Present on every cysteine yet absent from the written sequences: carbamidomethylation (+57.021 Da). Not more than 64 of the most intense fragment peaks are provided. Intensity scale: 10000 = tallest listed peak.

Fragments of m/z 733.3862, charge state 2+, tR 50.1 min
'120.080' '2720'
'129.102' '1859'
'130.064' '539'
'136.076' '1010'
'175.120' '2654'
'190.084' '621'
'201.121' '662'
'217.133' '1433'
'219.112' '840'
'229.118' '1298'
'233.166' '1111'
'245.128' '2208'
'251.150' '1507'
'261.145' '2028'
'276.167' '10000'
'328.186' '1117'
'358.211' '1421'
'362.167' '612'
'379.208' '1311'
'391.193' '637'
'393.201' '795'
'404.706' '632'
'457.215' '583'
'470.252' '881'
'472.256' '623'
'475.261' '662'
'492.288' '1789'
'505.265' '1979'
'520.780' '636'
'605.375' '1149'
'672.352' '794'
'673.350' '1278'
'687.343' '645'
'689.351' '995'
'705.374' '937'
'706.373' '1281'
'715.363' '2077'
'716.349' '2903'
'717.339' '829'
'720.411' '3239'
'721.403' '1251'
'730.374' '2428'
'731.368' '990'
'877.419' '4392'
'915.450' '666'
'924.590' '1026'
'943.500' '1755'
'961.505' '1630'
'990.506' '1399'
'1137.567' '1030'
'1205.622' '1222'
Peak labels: 261.15 y2, 505.27 y4, 251.15 b2, 379.21 b3, 492.29 b4, 605.38 b5, 720.41 b6, 961.51 b9, 1205.62 b11, 475.26 b4-NH3, 943.50 b9-H2O, 472.26 b9-H2O++, 520.78 b10-H2O++, 358.21 int. PFL, 120.08 imm(F)
Putative peptide: LHQLLDPGSPFLE (confidence 0.99)
Modifications: none; Monoisotopic mass: 1464.7613 Da; Share of listed intensity explained: 30%; Cleavages seen: 7 of 12; Source protein: Propionyl CoA carboxylase beta subunit (lpg1827, Q5ZUH1); Organism: Legionella pneumophila; Cleavage: one end was not made by the enzyme; Residues the ladder does not order: L1-H2, P7-S9, P10-F11, L12-E13

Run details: The study's record names Legionella pneumophila subsp. pneumophila and Legionella pneumophila subsp. pneumophila str. Philadelphia 1. Experimental condition: strain: Philadelphia 1 (ATCC 33152); extract: StrepXT affinity purification, SDS-PAGE gel band. The proteins had been digested by trypsin. The mass spectrometer was Orbitrap Exploris 240.